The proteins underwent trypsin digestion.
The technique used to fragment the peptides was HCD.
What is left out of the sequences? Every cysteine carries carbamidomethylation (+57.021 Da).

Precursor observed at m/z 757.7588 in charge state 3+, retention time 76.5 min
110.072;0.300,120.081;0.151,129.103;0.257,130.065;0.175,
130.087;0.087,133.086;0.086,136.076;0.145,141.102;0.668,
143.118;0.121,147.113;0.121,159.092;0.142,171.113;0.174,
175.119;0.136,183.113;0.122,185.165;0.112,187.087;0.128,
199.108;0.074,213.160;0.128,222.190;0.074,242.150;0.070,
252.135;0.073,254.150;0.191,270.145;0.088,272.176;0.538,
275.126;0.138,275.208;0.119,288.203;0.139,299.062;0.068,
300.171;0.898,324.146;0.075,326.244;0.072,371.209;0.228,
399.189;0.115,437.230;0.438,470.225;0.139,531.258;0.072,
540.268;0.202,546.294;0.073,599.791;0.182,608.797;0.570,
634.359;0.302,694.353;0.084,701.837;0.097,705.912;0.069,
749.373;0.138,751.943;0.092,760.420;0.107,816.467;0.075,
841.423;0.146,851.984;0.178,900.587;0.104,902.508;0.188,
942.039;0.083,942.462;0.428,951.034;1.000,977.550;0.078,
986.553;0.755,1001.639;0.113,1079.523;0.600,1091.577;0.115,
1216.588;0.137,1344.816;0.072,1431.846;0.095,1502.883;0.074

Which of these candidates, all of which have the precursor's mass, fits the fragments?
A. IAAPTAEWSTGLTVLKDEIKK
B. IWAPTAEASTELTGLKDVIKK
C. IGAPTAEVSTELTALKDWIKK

Option B. The matched b and y ions number 4 for A, 15 for B and 5 for C.

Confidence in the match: 0.99
Interpreted peaks: 951.034 y18++; 300.171 b2+; 986.553 y19++; 272.176 a2+; 634.359 y18+++; 129.103 y1-H2O+; 371.209 b3+; 902.508 y17++; 851.984 y16++; 159.092 immonium W; 470.225 internal PTAEA; 147.113 y1+; 275.208 y2+; 399.189 internal PTAE; 1001.639 y9+; 900.587 y8+; 1431.846 y13+; 751.943 y14++; 270.145 internal APT; 130.087 y1-NH3+; 977.550 y19-H2O++; 816.467 y15++; 1502.883 y14+; 252.135 internal APT-H2O; 1344.816 y12+